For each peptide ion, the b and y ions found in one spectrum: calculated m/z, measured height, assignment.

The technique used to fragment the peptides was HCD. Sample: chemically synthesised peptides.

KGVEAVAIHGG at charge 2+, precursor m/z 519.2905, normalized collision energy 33
(133.061 3%) y2+
(186.124 10%) b2+
(270.120 100%) y3+
(285.192 12%) b3+
(383.204 12%) y4+
(414.235 6%) b4+
(453.264 31%) b9++
(454.241 15%) y5+
(455.243 3%) y10++
(481.775 17%) b10++
(485.272 9%) b5+
(553.309 9%) y6+
(584.340 13%) b6+
(624.346 13%) y7+
(655.377 29%) b7+
(753.389 13%) y8+
(768.461 62%) b8+
(852.457 5%) y9+
(909.479 18%) y10+

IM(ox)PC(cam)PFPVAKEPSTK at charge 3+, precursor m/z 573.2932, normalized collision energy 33
(147.113 11%) y1+
(248.160 9%) y2+
(261.127 62%) b2+
(335.193 5%) y3+
(345.195 3%) y6++
(358.180 1%) b3+
(380.714 4%) y7++
(432.245 65%) y4+
(478.774 71%) y9++
(518.210 16%) b4+
(552.308 19%) y10++
(561.288 16%) y5+
(600.835 46%) y11++
(615.263 7%) b5+
(680.850 35%) y12++
(689.383 21%) y6+
(729.376 59%) y13++
(760.420 41%) y7+
(802.894 9%) y14++
(859.488 12%) y8+
(956.541 100%) y9+
(1103.609 8%) y10+
(1200.662 88%) y11+
(1360.693 1%) y12+

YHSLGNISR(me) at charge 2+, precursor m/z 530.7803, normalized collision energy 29
(189.135 4%) y1+
(276.167 2%) y2+
(301.130 72%) b2+
(388.162 11%) b3+
(449.249 41%) y8++
(503.294 2%) y4+
(560.315 16%) y5+
(673.399 20%) y6+
(760.431 100%) y7+
(897.490 1%) y8+

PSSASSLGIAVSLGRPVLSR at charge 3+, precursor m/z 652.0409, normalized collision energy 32
(175.119 10%) y1+
(185.092 25%) b2+
(272.124 9%) b3+
(343.161 9%) b4+
(430.193 2%) b5+
(492.801 2%) y9++
(542.335 2%) y10++
(571.356 5%) y5+
(577.854 10%) y11++
(630.309 2%) b7+
(634.396 9%) y12++
(662.907 55%) y13++
(719.449 20%) y14++
(762.965 37%) y15++
(800.415 1%) b9+
(806.481 73%) y16++
(841.999 31%) y17++
(871.452 2%) b10+
(885.515 94%) y18++
(929.031 100%) y19++

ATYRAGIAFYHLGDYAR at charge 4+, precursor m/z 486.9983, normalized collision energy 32
(173.092 14%) b2+
(175.119 11%) y1+
(246.156 2%) y2+
(310.661 2%) b6++
(409.219 39%) y3+
(416.209 53%) y7++
(492.257 5%) b4+
(497.741 18%) y8++
(524.246 7%) y4+
(537.279 3%) y14+++
(563.294 2%) b5+
(571.275 13%) y9++
(581.268 100%) y5+
(591.634 54%) y15+++
(606.793 22%) y10++
(620.315 33%) b6+
(625.316 36%) y16+++
(626.317 13%) b11++
(691.846 1%) y12++
(694.352 98%) y6+
(727.365 3%) y13++
(733.399 22%) b7+
(804.436 3%) b8+
(831.411 37%) y7+
(994.474 10%) y8+

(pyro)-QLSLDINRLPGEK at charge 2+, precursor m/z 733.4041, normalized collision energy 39
(147.113 60%) y1+
(225.123 19%) b2+
(276.155 11%) y2+
(312.155 41%) b3+
(333.177 25%) y3+
(407.233 16%) y7++
(425.239 16%) b4+
(430.230 100%) y4+
(463.775 14%) y8++
(521.288 5%) y9++
(540.266 29%) b5+
(543.314 7%) y5+
(699.415 21%) y6+
(767.393 16%) b7+
(813.458 51%) y7+
(923.495 62%) b8+
(926.542 40%) y8+
(1036.579 16%) b9+
(1041.569 60%) y9+
(1154.653 10%) y10+
(1190.653 9%) b11+
(1241.685 8%) y11+
(1319.695 9%) b12+

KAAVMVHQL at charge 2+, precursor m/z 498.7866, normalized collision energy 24
(132.102 2%) y1+
(200.139 11%) b2+
(260.160 23%) y2+
(271.176 5%) b3+
(369.210 9%) b7++
(370.245 11%) b4+
(397.219 24%) y3+
(433.239 100%) b8++
(496.288 10%) y4+
(501.285 8%) b5+
(600.354 12%) b6+
(627.328 21%) y5+
(726.397 12%) y6+
(737.413 49%) b7+
(797.434 38%) y7+
(865.471 1%) b8+
(868.471 43%) y8+

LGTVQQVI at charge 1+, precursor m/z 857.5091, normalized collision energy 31
(132.102 32%) y1+
(171.113 14%) b2+
(231.170 34%) y2+
(272.160 100%) b3+
(359.229 19%) y3+
(371.229 55%) b4+
(487.287 25%) y4+
(499.287 70%) b5+
(627.346 79%) b6+
(726.414 55%) b7+

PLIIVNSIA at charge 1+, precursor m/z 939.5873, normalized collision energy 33
(203.139 1%) y2+
(211.144 58%) b2+
(324.228 100%) b3+
(404.214 1%) y4+
(437.312 62%) b4+
(503.282 3%) y5+
(536.381 20%) b5+
(650.424 7%) b6+
(737.456 8%) b7+
(850.540 1%) b8+

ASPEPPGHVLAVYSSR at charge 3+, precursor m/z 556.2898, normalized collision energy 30
(159.076 5%) b2+
(349.183 2%) y3+
(482.225 2%) b5+
(512.246 7%) y4+
(593.322 7%) y11++
(611.315 5%) y5+
(641.849 100%) y12++
(682.352 10%) y6+
(754.896 3%) y14++
(795.436 12%) y7+
(894.504 3%) y8+
(1185.637 2%) y11+